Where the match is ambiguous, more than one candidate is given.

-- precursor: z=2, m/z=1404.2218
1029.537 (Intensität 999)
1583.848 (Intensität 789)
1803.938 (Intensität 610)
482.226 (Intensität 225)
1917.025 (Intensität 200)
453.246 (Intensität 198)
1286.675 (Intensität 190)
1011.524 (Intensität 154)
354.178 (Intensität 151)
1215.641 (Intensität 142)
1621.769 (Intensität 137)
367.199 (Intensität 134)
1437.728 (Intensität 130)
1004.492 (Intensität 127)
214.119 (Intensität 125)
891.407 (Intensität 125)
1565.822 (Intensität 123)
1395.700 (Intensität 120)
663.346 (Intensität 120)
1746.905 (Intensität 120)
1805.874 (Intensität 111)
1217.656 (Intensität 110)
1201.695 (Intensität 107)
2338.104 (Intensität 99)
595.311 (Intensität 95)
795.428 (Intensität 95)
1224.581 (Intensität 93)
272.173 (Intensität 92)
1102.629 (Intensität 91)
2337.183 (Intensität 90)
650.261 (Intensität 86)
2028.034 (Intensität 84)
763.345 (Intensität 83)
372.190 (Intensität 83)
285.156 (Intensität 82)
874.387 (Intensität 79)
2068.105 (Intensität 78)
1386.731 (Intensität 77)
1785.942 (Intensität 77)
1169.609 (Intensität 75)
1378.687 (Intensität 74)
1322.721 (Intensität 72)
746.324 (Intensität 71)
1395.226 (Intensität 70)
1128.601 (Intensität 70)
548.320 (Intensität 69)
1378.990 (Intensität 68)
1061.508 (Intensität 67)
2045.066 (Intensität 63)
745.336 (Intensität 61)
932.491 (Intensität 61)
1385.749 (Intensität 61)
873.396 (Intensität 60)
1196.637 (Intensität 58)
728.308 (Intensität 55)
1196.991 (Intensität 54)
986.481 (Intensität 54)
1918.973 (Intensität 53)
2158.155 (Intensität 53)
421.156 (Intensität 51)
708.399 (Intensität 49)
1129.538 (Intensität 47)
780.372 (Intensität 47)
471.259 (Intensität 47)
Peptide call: TEFSFKPLENAVFKPILGAESEPEK
Chance of being right: 0.60
Next best: TKMYLALQSLEQDLSKM[Oxidation]AIMYWK (prob. 0.10)
Fragment ions, taking the likeliest candidate: y22++ at 1215.641, prec-NH3++ at 1395.700, y19 at 2068.105, y11 at 1169.609, prec-H2O++ at 1395.226, b8-H2O at 932.491

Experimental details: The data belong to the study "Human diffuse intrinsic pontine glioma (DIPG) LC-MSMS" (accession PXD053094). The sample was prepared from Homo sapiens. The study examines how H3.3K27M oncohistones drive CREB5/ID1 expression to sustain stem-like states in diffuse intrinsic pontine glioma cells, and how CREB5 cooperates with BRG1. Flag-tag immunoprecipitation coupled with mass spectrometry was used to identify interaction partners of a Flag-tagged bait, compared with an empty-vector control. Digestion of the proteins employed trypsin. Mass spectrometer Q Exactive HF, fragmentation HCD.